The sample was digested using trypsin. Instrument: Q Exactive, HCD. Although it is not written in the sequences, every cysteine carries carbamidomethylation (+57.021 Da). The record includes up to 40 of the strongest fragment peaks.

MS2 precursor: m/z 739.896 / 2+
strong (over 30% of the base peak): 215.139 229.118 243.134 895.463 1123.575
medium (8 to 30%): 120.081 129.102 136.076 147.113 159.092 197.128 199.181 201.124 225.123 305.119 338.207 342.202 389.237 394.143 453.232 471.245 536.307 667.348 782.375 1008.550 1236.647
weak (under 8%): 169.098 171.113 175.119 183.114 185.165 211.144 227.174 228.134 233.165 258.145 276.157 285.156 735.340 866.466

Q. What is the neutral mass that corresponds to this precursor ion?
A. From (m/z − 1.00728) × 2 we get 1477.777 Da.

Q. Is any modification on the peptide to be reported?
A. The answer is no.

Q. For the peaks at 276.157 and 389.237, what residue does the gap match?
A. Delta = 113.080; match: leucine or isoleucine (L/I) (residue mass 113.084).

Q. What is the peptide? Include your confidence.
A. EIIDIIDMFLEK (high)

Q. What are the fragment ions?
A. 120.081 (Imm-F); 129.102 (y1-H2O); 147.113 (y1); 199.181 (int II-CO); 201.124 (int ID-CO); 215.139 (a2); 225.123 (b2-H2O); 227.174 (int II); 229.118 (int ID); 243.134 (b2); 258.145 (y2-H2O); 276.157 (y2); 338.207 (b3-H2O); 342.202 (int IID); 389.237 (y3); 394.143 (int DMF); 453.232 (b4-H2O); 471.245 (b4); 536.307 (y4); 667.348 (y5); 782.375 (y6); 895.463 (y7); 1008.550 (y8); 1123.575 (y9); 1236.647 (y10)

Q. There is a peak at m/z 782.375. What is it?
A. m/z 782.375 is labelled y6, which refers to the last 6 residues (DMFLEK), charge 1+.